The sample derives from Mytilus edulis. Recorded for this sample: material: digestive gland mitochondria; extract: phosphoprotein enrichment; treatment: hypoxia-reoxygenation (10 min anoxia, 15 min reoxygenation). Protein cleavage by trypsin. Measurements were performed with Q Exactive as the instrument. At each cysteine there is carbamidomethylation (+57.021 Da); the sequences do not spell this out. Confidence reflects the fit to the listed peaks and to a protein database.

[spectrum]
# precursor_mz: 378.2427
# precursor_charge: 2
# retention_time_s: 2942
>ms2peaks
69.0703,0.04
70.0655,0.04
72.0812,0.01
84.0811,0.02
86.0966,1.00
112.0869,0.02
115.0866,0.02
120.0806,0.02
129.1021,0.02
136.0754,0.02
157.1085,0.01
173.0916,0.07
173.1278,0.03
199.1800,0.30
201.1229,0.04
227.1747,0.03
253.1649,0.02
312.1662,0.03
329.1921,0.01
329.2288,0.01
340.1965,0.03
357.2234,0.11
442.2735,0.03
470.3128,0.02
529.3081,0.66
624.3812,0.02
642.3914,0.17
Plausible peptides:
1. IISPIGR 45%
2. ILSPGIR 45%
The fragments do not clearly separate these candidates.
Neutral mass: 754.471 Da
Peak annotations (top candidate): immonium P at 70.0655; immonium L/I at 86.0966; immonium R-17 at 112.0869; y1-18 at 157.1085; internal IS-28 at 173.1278; a2 at 199.1800; internal IS at 201.1229; b2 at 227.1747; y4 at 442.2735; y5 at 529.3081; y6-18 at 624.3812; y6 at 642.3914